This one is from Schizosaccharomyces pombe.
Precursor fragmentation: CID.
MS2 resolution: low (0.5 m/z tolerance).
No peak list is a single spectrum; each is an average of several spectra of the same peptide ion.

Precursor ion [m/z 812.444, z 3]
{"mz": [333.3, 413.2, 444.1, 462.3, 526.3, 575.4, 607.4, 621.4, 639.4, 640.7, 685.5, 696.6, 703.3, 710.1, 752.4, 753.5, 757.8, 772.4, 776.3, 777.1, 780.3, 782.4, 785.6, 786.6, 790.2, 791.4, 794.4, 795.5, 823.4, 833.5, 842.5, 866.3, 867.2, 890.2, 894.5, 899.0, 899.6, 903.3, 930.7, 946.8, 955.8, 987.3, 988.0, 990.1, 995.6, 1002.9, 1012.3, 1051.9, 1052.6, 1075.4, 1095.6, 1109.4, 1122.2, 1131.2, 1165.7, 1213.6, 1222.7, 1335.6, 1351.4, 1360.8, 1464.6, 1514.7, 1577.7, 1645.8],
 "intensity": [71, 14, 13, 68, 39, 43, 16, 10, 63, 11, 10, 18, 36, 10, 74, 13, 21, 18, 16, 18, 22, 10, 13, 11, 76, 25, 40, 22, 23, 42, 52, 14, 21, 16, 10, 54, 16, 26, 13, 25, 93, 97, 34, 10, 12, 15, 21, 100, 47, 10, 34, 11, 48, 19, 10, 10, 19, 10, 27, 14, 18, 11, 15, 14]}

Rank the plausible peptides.
1. IDALIIIGGFEAFTALSQLESAR 99%

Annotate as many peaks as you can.
333.3 [y3]; 413.2 [b4]; 444.1 [y4-H2O]; 462.3 [y4]; 526.3 [b5]; 575.4 [y5]; 607.4 [b12++]; 621.4 [b6-H2O]; 639.4 [b6]; 703.3 [y6]; 752.4 [b7]; 753.5 [b7 13C]; 772.4 [y7-H2O]; 785.6 [y14++]; 790.2 [y7]; 823.4 [b16++]; 842.5 [y16++]; 867.2 [b17++]; 899.0 [y17++]; 903.3 [y8]; 955.8 [y18++]; 987.3 [b19++]; 995.6 [b10-H2O]; 1012.3 [y19++]; 1051.9 [b20++]; 1075.4 [y10]; 1095.6 [b21++]; 1122.2 [b22-H2O++]; 1131.2 [b22++]; 1213.6 [b12]; 1222.7 [y11]; 1360.8 [b13]; 1645.8 [b16]

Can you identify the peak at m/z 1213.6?
m/z 1213.6 is due to b12, that is, the first 12 residues (IDALIIIGGFEA), charge 1+.

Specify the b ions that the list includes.
b4, b5, b6, b7, b12, b13, b16, b17, b19, b20, b21 and b22.

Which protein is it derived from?
ATP-dependent 6-phosphofructokinase (pfk1, O42938), residues 674 to 696.

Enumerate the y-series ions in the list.
y3, y4, y5, y6, y7, y8, y10, y11, y14, y16, y17, y18 and y19.